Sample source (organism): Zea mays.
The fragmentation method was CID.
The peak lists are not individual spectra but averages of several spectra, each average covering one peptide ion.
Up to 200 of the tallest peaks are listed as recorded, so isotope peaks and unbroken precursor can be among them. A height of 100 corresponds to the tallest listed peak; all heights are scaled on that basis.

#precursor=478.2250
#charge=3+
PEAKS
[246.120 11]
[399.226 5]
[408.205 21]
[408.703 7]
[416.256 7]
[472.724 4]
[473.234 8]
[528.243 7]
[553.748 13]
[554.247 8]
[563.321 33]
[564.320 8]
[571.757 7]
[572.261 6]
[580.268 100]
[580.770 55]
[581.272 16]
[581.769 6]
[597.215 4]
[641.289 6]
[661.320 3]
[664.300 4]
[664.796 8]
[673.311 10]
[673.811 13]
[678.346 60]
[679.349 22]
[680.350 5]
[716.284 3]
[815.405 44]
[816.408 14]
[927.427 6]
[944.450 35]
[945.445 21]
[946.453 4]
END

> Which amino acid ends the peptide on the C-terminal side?
Arginine, i.e. R.

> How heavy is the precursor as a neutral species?
Take the m/z, subtract 1.00728, multiply what remains by 3, and you get 1431.653 Da.

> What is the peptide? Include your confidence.
SWSQEHDFQLR
Chance of being right: 0.99
Could also be: nothing close

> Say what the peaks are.
246.120 = a2; 399.226 = y3-NH3; 408.205 = y6²⁺; 408.703 = y6²⁺ iso1; 416.256 = y3; 472.724 = y7²⁺; 528.243 = y8-NH3²⁺; 563.321 = y4; 564.320 = y4 iso1; 571.757 = y9-NH3²⁺; 572.261 = y9-NH3²⁺ iso1; 580.268 = y9²⁺; 580.770 = y9²⁺ iso1; 581.272 = y9²⁺ iso2; 581.769 = y9²⁺ iso3; 661.320 = y5-NH3; 664.300 = y10-H2O²⁺; 664.796 = y10-NH3²⁺; 673.311 = y10²⁺; 673.811 = y10²⁺ iso1; 678.346 = y5; 679.349 = y5 iso1; 680.350 = y5 iso2; 815.405 = y6; 816.408 = y6 iso1; 927.427 = y7-NH3; 944.450 = y7; 945.445 = y7 iso1; 946.453 = y7 iso2

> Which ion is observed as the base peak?
The peak at m/z 580.268 comes from y9²⁺, that is, the last 9 residues (SQEHDFQLR), charge 2+.

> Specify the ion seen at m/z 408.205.
The signal at m/z 408.205 is annotated y6²⁺: the last 6 residues (HDFQLR), charge 2+.